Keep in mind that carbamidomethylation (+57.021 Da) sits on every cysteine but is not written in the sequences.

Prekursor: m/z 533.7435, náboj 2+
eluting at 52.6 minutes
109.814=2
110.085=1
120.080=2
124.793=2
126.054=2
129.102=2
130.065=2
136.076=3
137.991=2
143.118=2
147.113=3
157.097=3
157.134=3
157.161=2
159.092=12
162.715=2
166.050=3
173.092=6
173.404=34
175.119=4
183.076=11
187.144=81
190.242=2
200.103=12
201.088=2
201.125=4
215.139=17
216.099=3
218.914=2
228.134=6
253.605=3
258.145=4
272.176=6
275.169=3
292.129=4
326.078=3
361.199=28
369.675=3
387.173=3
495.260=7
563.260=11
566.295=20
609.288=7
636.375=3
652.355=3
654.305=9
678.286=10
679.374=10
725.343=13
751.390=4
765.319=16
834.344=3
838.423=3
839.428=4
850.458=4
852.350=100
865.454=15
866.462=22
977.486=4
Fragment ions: Imm-W 159.092, y1 175.119, a2 187.144, internal LS 201.125, b2 215.139, y2 361.199, y4 563.260, y5 678.286, y6 765.319, y7-H2O 834.344, y7 852.350
Match: TLSSDSDWR 99%
Formula: C44H67N13O18
Precursor error: -0.2 ppm
Explained intensity: 51%
Protein match: Phage tail sheath protein (FEAC_28460, A0A0D8FR14)
Observed mass: 1065.472 Da
Stretches of unproven order: T1-L2, S6-D7
Another precursor seems to contribute: AQWIAGYQK, charge 2, m/z 532.78; its peaks: y1 147.113, b2 200.103, y2 275.169, y4 495.260, y5 566.295, y6 679.374, y7 865.454

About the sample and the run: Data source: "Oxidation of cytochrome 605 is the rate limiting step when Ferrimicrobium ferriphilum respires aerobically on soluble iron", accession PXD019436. Species sampled: Ferrimicrobium acidiphilum DSM 19497. The sample: strain: DSM 19497; material: cells. Proteins were cut into peptides with trypsin. Peptides were fragmented with HCD and the spectra were recorded on Orbitrap Fusion.